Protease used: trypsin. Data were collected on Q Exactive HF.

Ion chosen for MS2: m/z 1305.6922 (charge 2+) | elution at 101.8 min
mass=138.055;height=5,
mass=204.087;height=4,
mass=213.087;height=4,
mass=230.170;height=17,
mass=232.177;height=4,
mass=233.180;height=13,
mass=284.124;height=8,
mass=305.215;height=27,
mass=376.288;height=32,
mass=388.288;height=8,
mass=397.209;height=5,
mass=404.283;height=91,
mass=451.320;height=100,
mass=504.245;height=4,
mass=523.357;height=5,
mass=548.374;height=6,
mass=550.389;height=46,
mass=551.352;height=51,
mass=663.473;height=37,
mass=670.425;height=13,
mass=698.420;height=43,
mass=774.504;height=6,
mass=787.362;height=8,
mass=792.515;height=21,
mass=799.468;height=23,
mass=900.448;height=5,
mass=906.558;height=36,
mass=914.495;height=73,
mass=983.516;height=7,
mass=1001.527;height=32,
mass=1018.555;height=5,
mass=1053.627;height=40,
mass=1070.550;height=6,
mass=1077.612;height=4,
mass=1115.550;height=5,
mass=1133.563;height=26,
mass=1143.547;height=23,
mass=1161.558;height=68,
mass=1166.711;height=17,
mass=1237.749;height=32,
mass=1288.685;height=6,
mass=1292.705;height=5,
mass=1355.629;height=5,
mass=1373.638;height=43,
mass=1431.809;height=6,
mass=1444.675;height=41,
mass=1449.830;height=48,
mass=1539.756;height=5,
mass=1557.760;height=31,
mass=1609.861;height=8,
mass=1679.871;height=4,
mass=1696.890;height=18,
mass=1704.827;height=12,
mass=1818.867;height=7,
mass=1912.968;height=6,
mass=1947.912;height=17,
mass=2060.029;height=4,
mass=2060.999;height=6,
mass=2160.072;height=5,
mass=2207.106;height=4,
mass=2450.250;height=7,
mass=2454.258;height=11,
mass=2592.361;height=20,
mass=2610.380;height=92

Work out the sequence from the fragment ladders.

Taking the precursor at m/z 1305.6922 with its charge of 2+, we get a neutral mass of 2609.370 Da.

y ladder (C-terminus first), start = water + proton (19.018):
y1 451.320: +432.302 = K(+304.21)
y2 550.389: +99.069 = V
y3 663.473: +113.084 = L/I
y4 792.515: +129.042 = E
y5 906.558: +114.043 = N
y6 1053.627: +147.069 = F
y7 1166.711: +113.084 = L/I
y8 1237.749: +71.038 = A
y10 1449.830: +212.081 = a gap that fits D + P (order open)
y11 1609.861: +160.031 = C(+57.02)
y12 1696.890: +87.029 = S
y14 1912.968: +216.078 = a gap that fits D + T, or E + S (order open)
y15 2060.029: +147.061 = F
y16 2207.106: +147.077 = F
Difference between MH+ and the last y ion: 403.27 = V with the terminal +304.21

b-ion ladder, read starting at the N-terminus, from a single proton (1.007):
b1 404.283: +403.276 = V with the terminal +304.21
b2 551.352: +147.069 = F
b3 698.420: +147.068 = F
b4 799.468: +101.048 = T
b5 914.495: +115.027 = D
b6 1001.527: +87.032 = S
b7 1161.558: +160.031 = C(+57.02)
b9 1373.638: +212.080 = a gap that fits D + P (order open)
b10 1444.675: +71.037 = A
b11 1557.760: +113.085 = L/I
b12 1704.827: +147.067 = F
b13 1818.867: +114.040 = N
b14 1947.912: +129.045 = E
b15 2060.999: +113.087 = L/I
b16 2160.072: +99.073 = V
Going from the last b ion to the whole peptide (MH+ minus water): 432.29 = K(+304.21)

These steps get as far as (+304.21)-VFFTDSC(+57.02)<212.080>ALFNELVK(+304.21), leaving the gaps open. Read L as L or I.

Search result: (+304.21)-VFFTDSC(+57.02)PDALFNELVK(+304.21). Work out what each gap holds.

Gap 212.080 -> PD (212.080)
Peptide mass: 2609.370 Da (calculated).

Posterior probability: 99%
Ion assignments:
  213.087 int. PD
  284.124 int. PDA
  305.215 tag ion
  376.288 a1
  397.209 int. PDAL
  404.283 b1
  451.320 y1
  504.245 int. LFNE
  523.357 a2
  550.389 y2
  551.352 b2
  663.473 y3
  670.425 a3
  698.420 b3
  774.504 y4-18
  792.515 y4
  799.468 b4
  906.558 y5
  914.495 b5
  983.516 b6-18
  1001.527 b6
  1053.627 y6
  1133.563 a7
  1143.547 b7-18
  1161.558 b7
  1166.711 y7
  1237.749 y8
  1355.629 b9-18
  1373.638 b9
  1431.809 y10-18
  1444.675 b10
  1449.830 y10
  1539.756 b11-18
  1557.760 b11
  1609.861 y11
  1679.871 y12-17
  1696.890 y12
  1704.827 b12
  1818.867 b13
  1912.968 y14
  1947.912 b14
  2060.029 y15
  2060.999 b15
  2160.072 b16
  2207.106 y16
  2610.380 precursor